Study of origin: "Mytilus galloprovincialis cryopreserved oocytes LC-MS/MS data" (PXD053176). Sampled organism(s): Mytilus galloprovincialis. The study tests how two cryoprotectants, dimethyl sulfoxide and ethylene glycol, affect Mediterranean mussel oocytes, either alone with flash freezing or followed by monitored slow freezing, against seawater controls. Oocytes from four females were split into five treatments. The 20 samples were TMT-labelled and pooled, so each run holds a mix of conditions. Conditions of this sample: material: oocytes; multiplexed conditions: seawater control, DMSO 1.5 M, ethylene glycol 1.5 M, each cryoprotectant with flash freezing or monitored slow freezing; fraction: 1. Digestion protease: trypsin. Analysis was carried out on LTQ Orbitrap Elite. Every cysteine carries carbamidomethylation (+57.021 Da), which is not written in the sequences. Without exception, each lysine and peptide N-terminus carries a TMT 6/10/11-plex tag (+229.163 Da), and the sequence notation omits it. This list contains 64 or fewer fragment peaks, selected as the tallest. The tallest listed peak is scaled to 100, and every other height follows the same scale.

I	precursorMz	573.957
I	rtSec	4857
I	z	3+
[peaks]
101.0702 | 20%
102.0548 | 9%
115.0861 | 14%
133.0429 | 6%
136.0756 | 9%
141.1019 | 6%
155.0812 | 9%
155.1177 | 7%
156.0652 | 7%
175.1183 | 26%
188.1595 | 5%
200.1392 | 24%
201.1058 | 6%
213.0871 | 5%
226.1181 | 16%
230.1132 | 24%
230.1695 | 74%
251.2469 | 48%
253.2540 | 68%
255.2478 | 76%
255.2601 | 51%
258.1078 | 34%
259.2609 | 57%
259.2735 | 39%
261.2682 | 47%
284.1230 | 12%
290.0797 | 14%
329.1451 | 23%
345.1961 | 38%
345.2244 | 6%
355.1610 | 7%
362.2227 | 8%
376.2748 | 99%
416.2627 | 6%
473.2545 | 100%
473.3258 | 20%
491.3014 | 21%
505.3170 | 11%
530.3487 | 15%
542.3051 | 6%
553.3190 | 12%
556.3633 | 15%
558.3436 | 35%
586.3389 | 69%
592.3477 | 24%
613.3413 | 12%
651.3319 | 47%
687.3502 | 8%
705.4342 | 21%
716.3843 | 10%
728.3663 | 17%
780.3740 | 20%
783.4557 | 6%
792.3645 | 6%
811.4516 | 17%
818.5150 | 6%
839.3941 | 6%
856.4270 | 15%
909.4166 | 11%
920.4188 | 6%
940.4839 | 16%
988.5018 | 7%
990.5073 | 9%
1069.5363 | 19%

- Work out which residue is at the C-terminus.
  Lysine [K].

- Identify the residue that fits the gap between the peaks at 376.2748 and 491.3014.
  Taking the difference yields 115.0266, in agreement with aspartate (D), residue mass 115.0269.

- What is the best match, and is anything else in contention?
  DQLPQEECDK
Posterior probability: 0.99
Other possibilities: none in contention

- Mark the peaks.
  - b2, 473.2545
- y1, 376.2748
- tag ion, 230.1695
- b3, 586.3389
- y3, 651.3319
- b1, 345.1961
- a3, 558.3436
- y2, 491.3014
- imm. Q, 101.0702
- y4, 780.3740
- b7, 1069.5363
- b5, 811.4516
- b6, 940.4839
- y5, 909.4166
- imm. E, 102.0548
- internal-PQE, 355.1610
- a5, 783.4557
- imm. C(cam), 133.0429

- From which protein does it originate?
  Molecular chaperone DnaK (MGAL_10B029984, A0A8B6FW92), residues 599 to 608.

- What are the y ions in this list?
  y1, y2, y3, y4 and y5.